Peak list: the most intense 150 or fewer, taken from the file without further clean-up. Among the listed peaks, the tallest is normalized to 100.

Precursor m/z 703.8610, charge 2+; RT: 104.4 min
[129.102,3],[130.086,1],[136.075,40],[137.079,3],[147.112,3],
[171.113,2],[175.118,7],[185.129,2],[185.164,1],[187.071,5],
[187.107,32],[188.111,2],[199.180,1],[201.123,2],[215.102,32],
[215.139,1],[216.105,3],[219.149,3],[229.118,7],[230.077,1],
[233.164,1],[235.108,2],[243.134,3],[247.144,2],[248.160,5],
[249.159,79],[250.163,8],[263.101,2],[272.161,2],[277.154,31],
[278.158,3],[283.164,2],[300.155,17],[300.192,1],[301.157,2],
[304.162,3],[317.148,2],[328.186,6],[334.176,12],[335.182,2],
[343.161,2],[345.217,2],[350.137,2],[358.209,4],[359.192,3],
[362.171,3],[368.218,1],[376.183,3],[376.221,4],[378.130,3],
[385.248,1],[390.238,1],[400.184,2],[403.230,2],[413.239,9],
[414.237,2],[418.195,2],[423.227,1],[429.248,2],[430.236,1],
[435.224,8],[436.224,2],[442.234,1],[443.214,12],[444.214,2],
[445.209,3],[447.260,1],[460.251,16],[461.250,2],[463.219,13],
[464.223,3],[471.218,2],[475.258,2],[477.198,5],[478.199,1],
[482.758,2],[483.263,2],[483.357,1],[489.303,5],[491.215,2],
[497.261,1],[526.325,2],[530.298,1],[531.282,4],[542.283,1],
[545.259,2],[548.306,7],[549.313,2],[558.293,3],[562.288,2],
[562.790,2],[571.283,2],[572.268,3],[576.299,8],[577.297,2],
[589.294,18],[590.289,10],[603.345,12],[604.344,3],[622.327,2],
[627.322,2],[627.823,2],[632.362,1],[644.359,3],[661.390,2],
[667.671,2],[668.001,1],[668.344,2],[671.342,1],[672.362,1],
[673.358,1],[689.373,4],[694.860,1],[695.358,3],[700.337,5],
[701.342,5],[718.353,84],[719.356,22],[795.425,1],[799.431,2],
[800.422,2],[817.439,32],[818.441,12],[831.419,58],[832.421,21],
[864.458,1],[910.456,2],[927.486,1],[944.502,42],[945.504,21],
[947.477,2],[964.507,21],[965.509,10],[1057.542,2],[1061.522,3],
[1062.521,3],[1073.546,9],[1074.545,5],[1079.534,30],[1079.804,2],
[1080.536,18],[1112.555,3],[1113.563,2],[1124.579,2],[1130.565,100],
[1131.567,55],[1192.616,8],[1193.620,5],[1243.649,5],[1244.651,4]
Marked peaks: 175.118: y1; 304.162: y2; 403.230: y3; 460.251: y4; 589.294: y5; 831.419: y7; 944.502: y8; 1073.546: y9; 1130.565: y10; 1243.649: y11; 622.327: y11++; 277.154: b2; 334.176: b3; 463.219: b4; 576.299: b5; 947.477: b8; 571.283: y5-H2O; 572.268: y5-NH3; 927.486: y8-NH3; 1112.555: y10-H2O; 445.209: b4-H2O; 558.293: b5-H2O; 800.422: b7-H2O; 249.159: a2; 435.224: a4; 548.306: a5; 694.860: prec-H2O++; 171.113: internal-LG; 187.071: internal-GE; 201.123: internal-VE-CO; 215.139: internal-EL-CO; 229.118: internal-VE; 243.134: internal-EL; 300.155: internal-LGE; 413.239: internal-LGEL; 136.075: immonium Y; 137.079: immonium Y isotope; 250.163: a2 isotope; 278.158: b2 isotope; 301.157: internal-LGE isotope; 335.182: b3 isotope; 436.224: a4 isotope; 461.250: y4 isotope; 464.223: b4 isotope; 549.313: a5 isotope; 577.297: b5 isotope; 832.421: y7 isotope; 945.504: y8 isotope; 1074.545: y9 isotope; 1113.563: y10-H2O isotope; 1131.567: y10 isotope; 1244.651: y11 isotope
Candidate peptides:
- YLGELIEEGVER: 99%
Formula: C62H99N15O22
Monoisotopic mass: 1405.7089 Da
Intensity explained: 56%
Cleavages seen: 10 of 11
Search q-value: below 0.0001
Order taken from the database: I6-E7

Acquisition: The sample: material: cell lysate; treatment: vehicle (DMSO); time: 4 h. Proteins were subjected to digestion with trypsin. The peptides were measured on Orbitrap Fusion.